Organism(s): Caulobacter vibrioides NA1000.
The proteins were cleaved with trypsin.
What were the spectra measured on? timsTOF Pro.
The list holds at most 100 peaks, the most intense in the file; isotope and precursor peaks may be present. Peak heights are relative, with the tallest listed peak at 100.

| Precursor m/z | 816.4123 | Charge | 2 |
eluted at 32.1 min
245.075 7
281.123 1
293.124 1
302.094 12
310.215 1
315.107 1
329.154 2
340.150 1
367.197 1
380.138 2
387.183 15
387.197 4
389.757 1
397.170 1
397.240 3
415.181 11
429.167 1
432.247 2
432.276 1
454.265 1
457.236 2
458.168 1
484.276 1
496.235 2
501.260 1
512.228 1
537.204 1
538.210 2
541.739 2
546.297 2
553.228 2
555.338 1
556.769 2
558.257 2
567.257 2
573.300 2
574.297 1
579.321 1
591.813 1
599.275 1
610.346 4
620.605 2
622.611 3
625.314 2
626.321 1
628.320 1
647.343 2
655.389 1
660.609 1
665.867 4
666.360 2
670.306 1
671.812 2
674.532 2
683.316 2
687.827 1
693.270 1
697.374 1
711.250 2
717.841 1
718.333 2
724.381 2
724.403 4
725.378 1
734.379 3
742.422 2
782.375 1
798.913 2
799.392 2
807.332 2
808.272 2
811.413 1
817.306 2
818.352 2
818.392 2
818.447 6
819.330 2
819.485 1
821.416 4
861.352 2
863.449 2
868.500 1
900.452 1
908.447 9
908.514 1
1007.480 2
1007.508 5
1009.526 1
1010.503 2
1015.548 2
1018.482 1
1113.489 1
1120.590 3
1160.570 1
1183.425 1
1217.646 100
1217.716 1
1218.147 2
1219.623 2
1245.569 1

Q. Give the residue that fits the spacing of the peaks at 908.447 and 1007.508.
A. Gap of 99.061 observed, consistent with residue mass 99.068 for valine (V).

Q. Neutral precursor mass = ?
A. The expression (m/z − 1.00728) × 2 evaluates to 1630.810 Da.

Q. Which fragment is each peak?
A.
1217.646  y13
387.183  a4
302.094  b3
415.181  b4
908.447  y10
245.075  b2
1007.508  y11
821.416  y9
665.867  y14++
1120.590  y12
734.379  y8
397.240  internal PIVS
546.297  y6
724.381  b7
432.247  y4
647.343  y7
625.314  b6
811.413  b8
397.170  b4-H2O
725.378  b7 isotope
512.228  b5
626.321  b6 isotope
484.276  internal PIVSS

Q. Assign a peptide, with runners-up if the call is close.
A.
1) DEGIPIVSSSTGGVSAR [almost certain, 99%]

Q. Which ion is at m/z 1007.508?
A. Assignment for m/z 1007.508: y11, i.e. the last 11 residues (VSSSTGGVSAR), charge 1+.

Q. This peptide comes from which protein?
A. Probable chemoreceptor glutamine deamidase CheD (cheD, B8GZ98), residues 127 to 143.

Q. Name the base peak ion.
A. m/z 1217.646 is identified as y13, representing the last 13 residues (PIVSSSTGGVSAR), charge 1+.

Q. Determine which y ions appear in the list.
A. y4, y6, y7, y8, y9, y10, y11, y12, y13 and y14.